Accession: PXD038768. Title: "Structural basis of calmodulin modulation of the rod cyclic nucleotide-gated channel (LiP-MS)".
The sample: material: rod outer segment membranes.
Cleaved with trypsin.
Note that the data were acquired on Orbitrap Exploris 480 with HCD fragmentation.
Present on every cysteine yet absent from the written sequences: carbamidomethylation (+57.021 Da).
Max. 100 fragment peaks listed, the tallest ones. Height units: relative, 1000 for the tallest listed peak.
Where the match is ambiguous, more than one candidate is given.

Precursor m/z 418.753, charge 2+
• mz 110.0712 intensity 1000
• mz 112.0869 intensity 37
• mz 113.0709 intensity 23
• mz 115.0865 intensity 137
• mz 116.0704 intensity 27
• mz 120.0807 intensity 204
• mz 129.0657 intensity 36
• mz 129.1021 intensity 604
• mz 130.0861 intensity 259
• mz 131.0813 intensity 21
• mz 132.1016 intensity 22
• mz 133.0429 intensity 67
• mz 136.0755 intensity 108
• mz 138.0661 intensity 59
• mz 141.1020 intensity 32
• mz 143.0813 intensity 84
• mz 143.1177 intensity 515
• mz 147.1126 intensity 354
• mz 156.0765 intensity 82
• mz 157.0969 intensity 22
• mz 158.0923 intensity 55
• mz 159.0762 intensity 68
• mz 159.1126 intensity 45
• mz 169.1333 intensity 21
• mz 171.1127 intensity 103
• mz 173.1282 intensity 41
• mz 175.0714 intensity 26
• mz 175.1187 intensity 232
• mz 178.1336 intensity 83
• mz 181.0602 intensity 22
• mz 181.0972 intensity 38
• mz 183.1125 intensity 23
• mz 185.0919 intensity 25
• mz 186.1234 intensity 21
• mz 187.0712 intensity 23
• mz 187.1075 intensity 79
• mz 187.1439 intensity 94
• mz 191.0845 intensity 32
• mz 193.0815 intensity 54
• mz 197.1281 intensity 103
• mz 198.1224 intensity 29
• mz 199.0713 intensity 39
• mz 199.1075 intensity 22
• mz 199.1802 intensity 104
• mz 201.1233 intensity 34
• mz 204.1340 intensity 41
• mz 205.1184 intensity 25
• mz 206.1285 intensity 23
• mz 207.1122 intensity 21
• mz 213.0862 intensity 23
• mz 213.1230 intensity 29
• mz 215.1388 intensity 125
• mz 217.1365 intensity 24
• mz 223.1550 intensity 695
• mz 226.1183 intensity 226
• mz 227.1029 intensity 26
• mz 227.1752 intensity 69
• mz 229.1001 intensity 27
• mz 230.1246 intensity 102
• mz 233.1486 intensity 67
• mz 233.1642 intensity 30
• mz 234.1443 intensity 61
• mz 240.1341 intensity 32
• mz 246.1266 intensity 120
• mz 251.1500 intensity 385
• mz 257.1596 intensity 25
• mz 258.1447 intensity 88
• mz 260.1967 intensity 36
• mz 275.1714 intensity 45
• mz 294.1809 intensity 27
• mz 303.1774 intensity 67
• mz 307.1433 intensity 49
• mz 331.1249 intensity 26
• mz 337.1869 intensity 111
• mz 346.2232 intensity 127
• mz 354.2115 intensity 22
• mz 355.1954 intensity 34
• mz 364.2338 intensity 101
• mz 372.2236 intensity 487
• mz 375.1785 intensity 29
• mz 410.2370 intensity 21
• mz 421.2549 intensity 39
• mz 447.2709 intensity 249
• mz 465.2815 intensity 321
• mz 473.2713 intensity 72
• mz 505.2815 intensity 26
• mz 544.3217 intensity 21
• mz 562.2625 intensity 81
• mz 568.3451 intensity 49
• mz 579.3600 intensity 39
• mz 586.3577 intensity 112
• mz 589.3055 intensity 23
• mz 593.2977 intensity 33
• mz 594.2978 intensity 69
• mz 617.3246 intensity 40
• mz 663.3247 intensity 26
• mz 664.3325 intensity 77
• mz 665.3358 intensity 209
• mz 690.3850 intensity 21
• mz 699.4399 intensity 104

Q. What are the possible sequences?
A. HILTPQK, 99%

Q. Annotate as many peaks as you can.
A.
| m/z | ion |
|---|---|
| 110.0712 | Imm-H |
| 129.1021 | y1-H2O |
| 130.0861 | y1-NH3 |
| 147.1126 | y1 |
| 171.1127 | internal TP-CO |
| 181.0972 | internal TP-H2O |
| 187.1439 | internal LT-CO |
| 197.1281 | internal LT-H2O |
| 198.1224 | internal PQ-CO |
| 199.1075 | internal TP |
| 199.1802 | internal IL-CO |
| 215.1388 | internal LT |
| 223.1550 | a2 |
| 226.1183 | internal PQ |
| 227.1752 | internal IL |
| 251.1500 | b2 |
| 257.1596 | y2-H2O |
| 258.1447 | y2-NH3 |
| 275.1714 | y2 |
| 337.1869 | b6-NH3^2 |
| 346.2232 | b3-H2O |
| 354.2115 | y3-H2O |
| 355.1954 | y3-NH3 |
| 364.2338 | b3 |
| 372.2236 | y3 |
| 410.2370 | prec-NH3^2 |
| 447.2709 | b4-H2O |
| 465.2815 | b4 |
| 473.2713 | y4 |
| 544.3217 | b5-H2O |
| 568.3451 | y5-H2O |
| 586.3577 | y5 |
| 699.4399 | y6 |